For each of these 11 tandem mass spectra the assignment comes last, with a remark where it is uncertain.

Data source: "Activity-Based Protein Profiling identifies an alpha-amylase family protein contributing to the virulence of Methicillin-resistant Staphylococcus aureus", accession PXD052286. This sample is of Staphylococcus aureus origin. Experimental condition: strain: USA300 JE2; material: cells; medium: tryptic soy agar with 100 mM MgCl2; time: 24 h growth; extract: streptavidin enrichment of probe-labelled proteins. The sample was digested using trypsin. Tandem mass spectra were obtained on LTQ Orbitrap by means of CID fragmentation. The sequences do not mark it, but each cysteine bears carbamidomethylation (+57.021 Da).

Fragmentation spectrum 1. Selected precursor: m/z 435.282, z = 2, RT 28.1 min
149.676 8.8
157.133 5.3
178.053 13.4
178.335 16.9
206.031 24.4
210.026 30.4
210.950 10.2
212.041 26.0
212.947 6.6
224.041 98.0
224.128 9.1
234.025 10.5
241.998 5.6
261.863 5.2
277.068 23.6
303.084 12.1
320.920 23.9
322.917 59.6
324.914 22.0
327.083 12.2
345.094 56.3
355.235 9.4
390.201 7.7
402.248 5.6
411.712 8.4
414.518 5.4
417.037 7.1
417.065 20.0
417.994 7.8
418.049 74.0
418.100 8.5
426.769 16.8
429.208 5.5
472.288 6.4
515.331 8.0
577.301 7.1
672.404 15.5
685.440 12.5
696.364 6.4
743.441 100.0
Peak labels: [(402.25, "y(3) +LNR"), (515.33, "y(4) +L"), (685.44, "y(6) +AV"), (355.24, "b(4)"), (157.13, "a(2)"), (426.77, "precursor-NH3^2+")]
First choice: AIAVLLNR
P(correct): 0.90
Also possible: none close
Theoretical neutral mass: 868.5494 Da; Intensity explained: 7%

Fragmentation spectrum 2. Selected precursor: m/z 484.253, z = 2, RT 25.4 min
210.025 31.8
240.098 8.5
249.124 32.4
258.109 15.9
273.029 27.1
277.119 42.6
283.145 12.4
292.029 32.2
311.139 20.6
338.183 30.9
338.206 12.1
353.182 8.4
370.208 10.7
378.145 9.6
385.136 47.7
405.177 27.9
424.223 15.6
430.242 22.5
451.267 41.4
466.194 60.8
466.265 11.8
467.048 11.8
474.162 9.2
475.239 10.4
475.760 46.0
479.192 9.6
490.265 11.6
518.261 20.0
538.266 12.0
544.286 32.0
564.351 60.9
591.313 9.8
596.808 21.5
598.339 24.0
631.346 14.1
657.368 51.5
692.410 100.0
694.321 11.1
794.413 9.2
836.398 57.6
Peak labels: [(430.24, "y(4)"), (544.29, "y(5) +N"), (657.37, "y(6) +I"), (311.14, "b(2) +FY"), (424.22, "b(3) +I"), (538.27, "b(4) +N"), (283.15, "a(2)")]
First choice: FYINPTGR
P(correct): 0.90
Also possible: none close
Theoretical neutral mass: 966.4923 Da; Intensity explained: 16%

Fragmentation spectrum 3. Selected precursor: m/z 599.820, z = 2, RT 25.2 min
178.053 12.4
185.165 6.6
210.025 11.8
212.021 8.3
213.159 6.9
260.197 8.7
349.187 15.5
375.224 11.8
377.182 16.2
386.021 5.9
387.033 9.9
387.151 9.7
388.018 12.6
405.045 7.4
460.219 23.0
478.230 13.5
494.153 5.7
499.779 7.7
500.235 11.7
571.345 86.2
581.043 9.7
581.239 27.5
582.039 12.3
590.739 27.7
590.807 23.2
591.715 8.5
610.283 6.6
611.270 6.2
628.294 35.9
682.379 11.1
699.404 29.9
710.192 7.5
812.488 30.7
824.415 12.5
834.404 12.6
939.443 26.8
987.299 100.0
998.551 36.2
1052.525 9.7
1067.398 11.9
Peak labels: [(260.20, "y(2) +IK"), (375.22, "y(3) +D"), (571.35, "y(5) +PV"), (699.40, "y(6) +Q"), (812.49, "y(7) +L"), (998.55, "y(9) +GE"), (499.78, "y(9)^2+"), (387.15, "b(4)"), (500.24, "b(5) +L"), (628.29, "b(6) +Q"), (824.42, "b(8) +PV"), (939.44, "b(9) +D"), (1052.53, "b(10) +I"), (682.38, "y(6)-NH3"), (610.28, "b(6)-H2O"), (611.27, "b(6)-NH3")]
First choice: AEGELQPVDIK
P(correct): 0.99
Also possible: none close
Theoretical neutral mass: 1197.6241 Da; Intensity explained: 46%

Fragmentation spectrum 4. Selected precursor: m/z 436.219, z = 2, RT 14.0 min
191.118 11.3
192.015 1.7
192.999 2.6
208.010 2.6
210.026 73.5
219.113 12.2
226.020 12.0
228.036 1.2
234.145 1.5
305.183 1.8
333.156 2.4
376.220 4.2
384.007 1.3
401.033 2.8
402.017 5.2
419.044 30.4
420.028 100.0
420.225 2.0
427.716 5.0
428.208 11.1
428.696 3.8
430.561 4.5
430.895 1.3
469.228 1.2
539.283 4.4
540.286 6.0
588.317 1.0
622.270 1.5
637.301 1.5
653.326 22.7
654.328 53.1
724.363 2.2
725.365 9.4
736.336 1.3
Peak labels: [(234.15, "y(2) +SK"), (305.18, "y(3) +A"), (376.22, "y(4) +A"), (539.28, "y(5) +Y"), (653.33, "y(6) +N"), (724.36, "y(7) +A"), (219.11, "b(2) +FA"), (333.16, "b(3) +N"), (191.12, "a(2)")]
First choice: FANYAASK
P(correct): 0.99
Also possible: none close
Theoretical neutral mass: 870.4236 Da; Intensity explained: 16%

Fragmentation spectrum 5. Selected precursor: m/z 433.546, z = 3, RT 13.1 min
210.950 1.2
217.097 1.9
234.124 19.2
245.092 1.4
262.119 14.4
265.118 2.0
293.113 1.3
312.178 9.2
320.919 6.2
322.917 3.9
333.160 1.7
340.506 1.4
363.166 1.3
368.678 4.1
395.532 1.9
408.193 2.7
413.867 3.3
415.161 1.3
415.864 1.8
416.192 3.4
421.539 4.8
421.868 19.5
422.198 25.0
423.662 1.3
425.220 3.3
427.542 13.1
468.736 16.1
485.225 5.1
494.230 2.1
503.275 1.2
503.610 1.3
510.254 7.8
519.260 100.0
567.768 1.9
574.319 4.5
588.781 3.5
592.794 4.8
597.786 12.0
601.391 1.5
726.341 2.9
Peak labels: [(312.18, "y(2) +HR"), (333.16, "y(5)^2+ +THD"), (368.68, "y(6)^2+ +A"), (425.22, "y(7)^2+ +I"), (468.74, "y(8)^2+ +S"), (519.26, "y(9)^2+ +T"), (592.79, "y(10)^2+ +F"), (395.53, "y(10)^3+"), (262.12, "b(2) +NF"), (363.17, "b(3) +T"), (494.23, "b(9)^2+"), (510.25, "y(9)-H2O^2+"), (245.09, "b(2)-NH3"), (485.23, "b(9)-H2O^2+"), (234.12, "a(2)"), (427.54, "precursor-H2O^3+")]
First choice: NFTSIATHDHR
P(correct): 0.99
Also possible: none close
Theoretical neutral mass: 1297.6163 Da; Intensity explained: 65%

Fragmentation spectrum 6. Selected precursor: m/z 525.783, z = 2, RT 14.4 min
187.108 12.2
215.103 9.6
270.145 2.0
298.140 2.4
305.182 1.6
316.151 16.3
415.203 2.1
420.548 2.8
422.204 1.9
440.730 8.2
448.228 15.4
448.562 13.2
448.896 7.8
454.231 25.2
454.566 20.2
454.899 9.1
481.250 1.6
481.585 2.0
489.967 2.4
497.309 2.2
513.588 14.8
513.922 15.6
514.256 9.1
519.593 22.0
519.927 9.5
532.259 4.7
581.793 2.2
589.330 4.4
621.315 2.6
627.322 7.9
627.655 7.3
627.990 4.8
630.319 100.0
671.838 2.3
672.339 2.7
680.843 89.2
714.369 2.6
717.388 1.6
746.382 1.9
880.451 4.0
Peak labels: [(589.33, "y(5)")]
First choice: QYIGQNSIK
P(correct): 0.60
Also possible: none close

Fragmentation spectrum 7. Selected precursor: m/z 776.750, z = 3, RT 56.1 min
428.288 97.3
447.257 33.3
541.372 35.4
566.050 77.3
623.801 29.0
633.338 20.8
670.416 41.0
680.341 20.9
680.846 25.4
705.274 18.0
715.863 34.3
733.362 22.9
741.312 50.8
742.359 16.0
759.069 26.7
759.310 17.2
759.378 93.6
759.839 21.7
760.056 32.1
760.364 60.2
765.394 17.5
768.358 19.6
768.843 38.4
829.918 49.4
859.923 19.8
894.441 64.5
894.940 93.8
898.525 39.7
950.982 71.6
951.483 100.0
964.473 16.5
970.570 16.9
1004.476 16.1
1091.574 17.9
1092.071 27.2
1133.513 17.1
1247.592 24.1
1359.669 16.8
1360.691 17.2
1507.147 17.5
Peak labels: [(428.29, "y(4)"), (541.37, "y(5) +L"), (670.42, "y(6) +E"), (898.53, "y(8) +DL"), (1004.48, "b(8)"), (1133.51, "b(9) +E"), (1359.67, "b(11) +LL"), (1092.07, "y(19)-NH3^2+")]
First choice: QLEEYNQVELLADLELPLAK
P(correct): 0.90
Also possible: none close
Theoretical neutral mass: 2327.2260 Da; Intensity explained: 20%

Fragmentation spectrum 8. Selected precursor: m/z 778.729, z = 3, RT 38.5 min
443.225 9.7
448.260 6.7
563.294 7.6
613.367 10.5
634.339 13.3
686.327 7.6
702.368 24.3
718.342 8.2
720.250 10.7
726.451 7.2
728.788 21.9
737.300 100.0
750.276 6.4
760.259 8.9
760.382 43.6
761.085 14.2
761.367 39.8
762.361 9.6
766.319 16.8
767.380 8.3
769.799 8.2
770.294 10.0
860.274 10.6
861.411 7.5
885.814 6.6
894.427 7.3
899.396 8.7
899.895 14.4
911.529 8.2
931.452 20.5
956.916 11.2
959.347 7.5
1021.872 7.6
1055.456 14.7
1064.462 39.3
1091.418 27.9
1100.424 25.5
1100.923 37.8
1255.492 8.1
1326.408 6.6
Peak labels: [(613.37, "y(6)"), (726.45, "y(7) +L"), (911.53, "y(9) +GQ"), (702.37, "y(13)^2+"), (718.34, "b(6)"), (931.45, "b(8) +NV")]
First choice: FDVEVQNVSNQYGQLAIQGPK
P(correct): 0.90
Also possible: none close
Theoretical neutral mass: 2333.1652 Da; Intensity explained: 12%

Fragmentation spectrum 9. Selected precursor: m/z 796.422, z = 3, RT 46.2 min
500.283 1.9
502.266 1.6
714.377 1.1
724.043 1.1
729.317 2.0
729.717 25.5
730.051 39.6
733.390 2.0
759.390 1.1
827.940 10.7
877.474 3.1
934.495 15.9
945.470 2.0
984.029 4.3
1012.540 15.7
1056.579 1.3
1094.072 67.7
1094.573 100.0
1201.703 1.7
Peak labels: [(714.38, "y(12)^2+"), (827.94, "y(15)^2+ +AGV"), (877.47, "y(16)^2+ +V"), (934.50, "y(17)^2+ +N"), (984.03, "y(18)^2+ +V"), (1012.54, "y(19)^2+ +G"), (1094.07, "y(20)^2+ +Y"), (729.72, "y(20)^3+"), (733.39, "b(7)"), (502.27, "b(5)-H2O"), (1056.58, "b(11)-NH3"), (730.05, "y(20)^3+ iso1"), (1094.57, "y(20)^2+ iso1")]
First choice: TVYGVNVAGVLWGIQAAHEQFK
P(correct): 0.90
Also possible: none close
Theoretical neutral mass: 2386.2434 Da; Intensity explained: 97%

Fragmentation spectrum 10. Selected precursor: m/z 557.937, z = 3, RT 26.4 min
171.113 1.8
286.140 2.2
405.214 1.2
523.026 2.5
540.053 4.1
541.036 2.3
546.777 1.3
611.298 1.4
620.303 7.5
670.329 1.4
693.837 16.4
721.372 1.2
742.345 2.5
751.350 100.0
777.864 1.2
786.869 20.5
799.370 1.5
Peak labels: [(670.33, "y(6)"), (799.37, "y(7) +E"), (620.30, "y(11)^2+"), (693.84, "y(12)^2+ +F"), (751.35, "y(13)^2+ +D"), (786.87, "y(14)^2+ +A"), (171.11, "b(2) +VA"), (286.14, "b(3) +D"), (546.78, "y(10)-H2O^2+"), (611.30, "y(11)-H2O^2+"), (777.86, "y(14)-H2O^2+"), (742.35, "b(7)-H2O")]
First choice: VADFEPTIESAAEHR
P(correct): 0.90
Also possible: none close
Theoretical neutral mass: 1670.7900 Da; Intensity explained: 93%

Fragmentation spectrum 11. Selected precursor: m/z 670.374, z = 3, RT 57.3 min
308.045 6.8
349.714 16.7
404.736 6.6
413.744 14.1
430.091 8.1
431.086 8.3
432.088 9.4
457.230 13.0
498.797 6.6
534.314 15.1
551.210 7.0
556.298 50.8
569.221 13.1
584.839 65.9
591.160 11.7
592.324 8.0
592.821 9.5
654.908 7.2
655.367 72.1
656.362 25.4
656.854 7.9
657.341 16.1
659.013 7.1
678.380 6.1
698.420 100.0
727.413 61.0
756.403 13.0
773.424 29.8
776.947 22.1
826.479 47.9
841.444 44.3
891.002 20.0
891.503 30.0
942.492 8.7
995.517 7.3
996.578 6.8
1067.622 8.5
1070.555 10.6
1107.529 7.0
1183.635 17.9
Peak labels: [(698.42, "y(6)"), (349.71, "y(6)^2+"), (826.48, "y(7) +Q"), (413.74, "y(7)^2+"), (996.58, "y(9) +GI"), (498.80, "y(9)^2+"), (1067.62, "y(10) +A"), (534.31, "y(10)^2+"), (584.84, "y(11)^2+ +T"), (727.41, "y(13)^2+ +VW"), (776.95, "y(14)^2+ +V"), (891.00, "y(16)^2+ +DL"), (457.23, "b(4)"), (556.30, "b(5) +V"), (655.37, "b(6) +V"), (841.44, "b(7) +W"), (942.49, "b(8) +T"), (1070.56, "b(10) +AG"), (1183.64, "b(11) +I"), (404.74, "y(7)-H2O^2+"), (995.52, "b(9)-H2O"), (891.50, "y(16)^2+ iso1")]
First choice: DIDLVVWTAGIQPVEVVR
P(correct): 0.99
Also possible: none close
Theoretical neutral mass: 2008.0993 Da; Intensity explained: 76%